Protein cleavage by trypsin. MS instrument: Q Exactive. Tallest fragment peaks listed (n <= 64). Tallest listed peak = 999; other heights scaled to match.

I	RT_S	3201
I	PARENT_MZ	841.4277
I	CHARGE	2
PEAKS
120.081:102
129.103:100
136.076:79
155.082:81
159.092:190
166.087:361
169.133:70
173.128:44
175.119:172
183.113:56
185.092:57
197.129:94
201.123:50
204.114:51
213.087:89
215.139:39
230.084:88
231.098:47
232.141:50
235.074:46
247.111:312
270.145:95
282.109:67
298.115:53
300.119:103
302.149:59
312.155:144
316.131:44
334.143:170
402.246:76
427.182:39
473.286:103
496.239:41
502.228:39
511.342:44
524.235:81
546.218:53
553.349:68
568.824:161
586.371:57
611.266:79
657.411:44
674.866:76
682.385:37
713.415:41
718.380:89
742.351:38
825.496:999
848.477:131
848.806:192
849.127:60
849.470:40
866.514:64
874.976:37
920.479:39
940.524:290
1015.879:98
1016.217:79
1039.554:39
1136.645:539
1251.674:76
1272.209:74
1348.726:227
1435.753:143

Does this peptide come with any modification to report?
Yes, this peptide carries oxidation on M2.

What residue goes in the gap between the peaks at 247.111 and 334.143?
Subtraction gives 87.032, which matches the residue mass of serine (S) (87.032).

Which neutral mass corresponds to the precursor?
Multiplying (m/z − 1.00728) by 2 gives a neutral mass of 1680.841 Da.

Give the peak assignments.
[(175.119, "y1 +R"), (232.141, "y2 +G"), (402.246, "y4 +GL"), (473.286, "y5 +A"), (586.371, "y6 +L"), (657.411, "y7 +A"), (825.496, "y9 +PA"), (940.524, "y10 +D"), (1136.645, "y12 +PV"), (568.824, "y12²⁺"), (1251.674, "y13 +D"), (1348.726, "y14 +P"), (674.866, "y14²⁺"), (1435.753, "y15 +S"), (718.380, "y15²⁺"), (247.111, "b2 +VM(+15.99)"), (334.143, "b3 +S"), (546.218, "b5 +PD"), (742.351, "b7 +PV"), (183.113, "b2-CH4SO"), (270.145, "b3-CH4SO"), (316.131, "b3-H2O"), (169.133, "internal-PV-CO"), (185.092, "internal-SP"), (197.129, "internal-PV"), (213.087, "internal-PD"), (235.074, "internal-M(+15.99)S"), (282.109, "internal-SPD-H2O"), (300.119, "internal-SPD"), (312.155, "internal-DPV"), (427.182, "internal-DPVD"), (524.235, "internal-PDPVD")]

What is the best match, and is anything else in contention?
{"VM(+15.99)SPDPVDPAALAGLGR": "90%"}

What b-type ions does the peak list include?
b2, b3, b5 and b7.

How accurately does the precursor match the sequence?
Calculation gives m/z 841.4325, hence an error of -5.7 ppm.

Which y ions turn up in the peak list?
y1, y2, y4, y5, y6, y7, y9, y10, y12, y13, y14 and y15.